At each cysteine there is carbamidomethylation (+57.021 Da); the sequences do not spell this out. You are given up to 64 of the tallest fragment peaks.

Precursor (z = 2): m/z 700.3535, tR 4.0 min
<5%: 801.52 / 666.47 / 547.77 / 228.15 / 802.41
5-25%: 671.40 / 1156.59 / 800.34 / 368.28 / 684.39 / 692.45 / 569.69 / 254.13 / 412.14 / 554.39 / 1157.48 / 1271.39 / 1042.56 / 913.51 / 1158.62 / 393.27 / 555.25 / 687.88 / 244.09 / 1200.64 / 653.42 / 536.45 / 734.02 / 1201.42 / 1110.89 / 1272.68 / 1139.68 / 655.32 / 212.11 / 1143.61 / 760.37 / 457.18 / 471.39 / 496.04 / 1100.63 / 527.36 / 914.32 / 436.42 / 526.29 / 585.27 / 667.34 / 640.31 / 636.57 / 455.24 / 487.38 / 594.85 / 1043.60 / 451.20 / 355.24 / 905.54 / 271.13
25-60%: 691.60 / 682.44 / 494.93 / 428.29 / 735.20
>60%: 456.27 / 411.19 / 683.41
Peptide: KAGTEICNGGPAPK (high)
Formula: C58H98N18O20S
Precursor mass error: -0.1 ppm
Matched intensity: 24%
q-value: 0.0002
Protein match: Phosphodiesterase (Pde6b, A6KPF9)
Location: 836-849
Taxon: Rattus norvegicus
Measured neutral mass: 1398.692 Da
Order not fixed by the main ion series: K1-A2, P11-A12, P13-K14
Labelled peaks:
244.09	y2
451.20	y5-H2O
487.38	b5
494.93	b10^2
526.29	y6
640.31	y7
691.60	prec-H2O^2
760.37	b7
800.34	y8
801.52	y8 13C
913.51	y9
1042.56	y10
1043.60	y10 13C
1143.61	y11
1156.59	b12
1157.48	b12 13C
1200.64	y12

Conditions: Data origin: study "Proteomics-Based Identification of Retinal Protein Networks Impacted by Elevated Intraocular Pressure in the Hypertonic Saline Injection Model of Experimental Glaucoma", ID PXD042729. organism=Rattus norvegicus. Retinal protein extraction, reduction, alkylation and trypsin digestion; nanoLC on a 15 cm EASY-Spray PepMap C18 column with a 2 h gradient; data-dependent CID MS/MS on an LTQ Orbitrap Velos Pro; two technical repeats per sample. Conditions of this sample: strain: Brown Norway; material: retina. Cleavage enzyme: trypsin. Instrument of acquisition: LTQ Orbitrap Velos. Fragment masses are of low resolution, good to about 0.5 m/z.